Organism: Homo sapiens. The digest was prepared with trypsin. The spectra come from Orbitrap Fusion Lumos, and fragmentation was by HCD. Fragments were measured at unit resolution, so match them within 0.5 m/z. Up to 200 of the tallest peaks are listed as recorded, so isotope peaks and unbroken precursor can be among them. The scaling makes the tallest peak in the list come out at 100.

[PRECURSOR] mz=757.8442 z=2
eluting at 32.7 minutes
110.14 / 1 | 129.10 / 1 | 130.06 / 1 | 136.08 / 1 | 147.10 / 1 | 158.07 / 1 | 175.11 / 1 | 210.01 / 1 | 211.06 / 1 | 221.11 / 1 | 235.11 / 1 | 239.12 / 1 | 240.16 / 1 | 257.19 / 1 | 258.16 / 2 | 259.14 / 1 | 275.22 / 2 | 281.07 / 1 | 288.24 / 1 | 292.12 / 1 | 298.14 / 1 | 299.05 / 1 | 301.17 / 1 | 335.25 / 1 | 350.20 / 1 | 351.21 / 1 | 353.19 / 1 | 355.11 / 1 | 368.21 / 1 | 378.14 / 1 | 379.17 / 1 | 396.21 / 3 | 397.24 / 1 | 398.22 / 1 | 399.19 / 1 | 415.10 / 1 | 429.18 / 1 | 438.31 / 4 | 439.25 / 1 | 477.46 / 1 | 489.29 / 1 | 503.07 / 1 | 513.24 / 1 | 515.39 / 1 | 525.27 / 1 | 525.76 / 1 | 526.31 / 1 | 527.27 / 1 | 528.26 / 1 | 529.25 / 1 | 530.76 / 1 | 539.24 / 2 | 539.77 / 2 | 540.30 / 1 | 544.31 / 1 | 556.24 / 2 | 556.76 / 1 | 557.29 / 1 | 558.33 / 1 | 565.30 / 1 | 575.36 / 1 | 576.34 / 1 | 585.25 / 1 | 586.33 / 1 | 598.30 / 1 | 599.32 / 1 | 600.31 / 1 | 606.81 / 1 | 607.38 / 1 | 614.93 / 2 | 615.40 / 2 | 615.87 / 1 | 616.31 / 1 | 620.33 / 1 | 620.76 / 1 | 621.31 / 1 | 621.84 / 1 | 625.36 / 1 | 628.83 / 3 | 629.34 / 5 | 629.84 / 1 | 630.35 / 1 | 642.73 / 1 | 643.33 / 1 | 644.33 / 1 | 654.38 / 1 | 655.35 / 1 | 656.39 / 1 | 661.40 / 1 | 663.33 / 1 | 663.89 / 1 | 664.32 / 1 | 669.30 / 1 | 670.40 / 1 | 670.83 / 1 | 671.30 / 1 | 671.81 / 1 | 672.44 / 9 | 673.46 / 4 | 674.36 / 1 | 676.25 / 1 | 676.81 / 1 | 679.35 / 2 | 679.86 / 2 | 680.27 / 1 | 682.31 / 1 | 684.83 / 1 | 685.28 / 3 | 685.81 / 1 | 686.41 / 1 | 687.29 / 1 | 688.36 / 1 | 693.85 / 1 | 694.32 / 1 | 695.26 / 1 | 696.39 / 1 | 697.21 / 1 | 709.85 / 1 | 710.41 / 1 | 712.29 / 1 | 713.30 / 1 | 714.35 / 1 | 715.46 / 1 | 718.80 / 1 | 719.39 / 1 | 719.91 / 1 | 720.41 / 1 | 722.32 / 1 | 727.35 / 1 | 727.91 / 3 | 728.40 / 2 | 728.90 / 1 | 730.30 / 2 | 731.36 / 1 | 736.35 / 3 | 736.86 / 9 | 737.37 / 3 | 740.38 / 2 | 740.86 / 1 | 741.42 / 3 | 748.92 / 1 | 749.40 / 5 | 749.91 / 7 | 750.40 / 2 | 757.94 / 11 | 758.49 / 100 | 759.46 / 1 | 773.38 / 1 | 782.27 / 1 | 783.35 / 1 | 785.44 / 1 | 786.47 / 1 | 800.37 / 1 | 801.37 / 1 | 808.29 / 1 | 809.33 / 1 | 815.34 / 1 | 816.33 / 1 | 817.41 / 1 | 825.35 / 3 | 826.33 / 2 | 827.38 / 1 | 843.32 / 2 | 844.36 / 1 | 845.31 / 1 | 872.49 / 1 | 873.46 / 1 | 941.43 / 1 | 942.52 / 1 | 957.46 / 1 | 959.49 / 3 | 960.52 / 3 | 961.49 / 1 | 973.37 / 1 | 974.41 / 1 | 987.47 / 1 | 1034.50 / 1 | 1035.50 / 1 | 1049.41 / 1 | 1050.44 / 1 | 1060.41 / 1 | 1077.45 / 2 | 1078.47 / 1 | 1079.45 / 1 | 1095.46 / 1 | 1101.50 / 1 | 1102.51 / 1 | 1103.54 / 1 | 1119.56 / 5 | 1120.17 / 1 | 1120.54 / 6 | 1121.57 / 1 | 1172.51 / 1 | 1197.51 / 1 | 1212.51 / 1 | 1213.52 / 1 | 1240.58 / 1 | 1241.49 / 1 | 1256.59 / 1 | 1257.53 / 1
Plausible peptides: {"(+43.01)-NTHC(+57.02)SSLPHYQK": "moderate, 80%"}
Measured neutral mass: 1513.674 Da
Fragment matches: [(147.10, "y1"), (275.22, "y2"), (438.31, "y3"), (575.36, "y4"), (672.44, "y5"), (785.44, "y6"), (872.49, "y7"), (959.49, "y8"), (1119.56, "y9"), (1256.59, "y10"), (628.83, "y10 2+"), (679.35, "y11 2+"), (158.07, "b1"), (396.21, "b3"), (556.24, "b4"), (643.33, "b5"), (730.30, "b6"), (843.32, "b7"), (1077.45, "b9"), (1240.58, "b10"), (129.10, "y1-H2O"), (257.19, "y2-H2O"), (258.16, "y2-NH3"), (654.38, "y5-H2O"), (655.35, "y5-NH3"), (1102.51, "y9-NH3"), (378.14, "b3-H2O"), (539.24, "b4-NH3"), (712.29, "b6-H2O"), (825.35, "b7-H2O"), (368.21, "a3"), (528.26, "a4"), (748.92, "precursor-H2O 2+"), (110.14, "Imm-H"), (136.08, "Imm-Y"), (397.24, "b3 13C"), (439.25, "y3 13C"), (644.33, "b5 13C"), (656.39, "y5-NH3 13C"), (673.46, "y5 13C"), (731.36, "b6 13C"), (826.33, "b7-H2O 13C"), (844.36, "b7 13C"), (873.46, "y7 13C"), (1078.47, "b9 13C"), (1103.54, "y9-NH3 13C")]